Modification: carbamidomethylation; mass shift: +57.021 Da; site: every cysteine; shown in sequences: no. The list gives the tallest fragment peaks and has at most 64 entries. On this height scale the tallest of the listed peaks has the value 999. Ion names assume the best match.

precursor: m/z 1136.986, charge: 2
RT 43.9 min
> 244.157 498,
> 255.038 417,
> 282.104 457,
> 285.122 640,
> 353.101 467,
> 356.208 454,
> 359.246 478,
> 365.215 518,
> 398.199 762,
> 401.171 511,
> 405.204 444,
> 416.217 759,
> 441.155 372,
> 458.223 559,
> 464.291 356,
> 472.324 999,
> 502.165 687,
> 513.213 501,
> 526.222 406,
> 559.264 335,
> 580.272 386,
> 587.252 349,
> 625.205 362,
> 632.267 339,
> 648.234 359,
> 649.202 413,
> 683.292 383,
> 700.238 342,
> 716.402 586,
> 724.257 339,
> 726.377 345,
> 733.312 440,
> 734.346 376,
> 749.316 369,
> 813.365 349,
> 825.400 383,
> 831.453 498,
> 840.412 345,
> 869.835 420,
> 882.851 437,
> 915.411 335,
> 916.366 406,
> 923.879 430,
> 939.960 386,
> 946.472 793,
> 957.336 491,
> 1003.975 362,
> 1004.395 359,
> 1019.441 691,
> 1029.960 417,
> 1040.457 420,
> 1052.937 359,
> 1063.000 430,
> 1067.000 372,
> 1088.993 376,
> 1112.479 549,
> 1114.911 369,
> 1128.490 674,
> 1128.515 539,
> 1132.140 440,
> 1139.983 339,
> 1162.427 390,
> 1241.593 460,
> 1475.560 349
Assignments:
359.246 → y3 +LAR
472.324 → y4 +L
716.402 → y6 +ED
1112.479 → y9 +S[Phospho]DN
416.217 → b4
1128.515 → y10-98
285.122 → b3-18
398.199 → b4-18
1128.490 → p-17(2+)
Possible sequences:
* NSTLQCETINS[Phospho]DNEDLLAR 0.75
* NSTLQCET[Phospho]INSDNEDLLAR 0.15
The peaks do not settle the modification site.
Protein match: GRIP and coiled-coil domain-containing protein 2 (GCC2, Q8IWJ2)

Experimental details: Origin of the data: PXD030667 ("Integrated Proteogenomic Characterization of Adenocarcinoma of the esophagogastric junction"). The sample under study is from Homo sapiens. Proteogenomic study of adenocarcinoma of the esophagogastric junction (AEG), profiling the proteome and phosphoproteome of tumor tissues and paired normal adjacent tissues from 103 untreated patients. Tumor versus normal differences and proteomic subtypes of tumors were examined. The digestion used trypsin. MS/MS acquired on autoflex.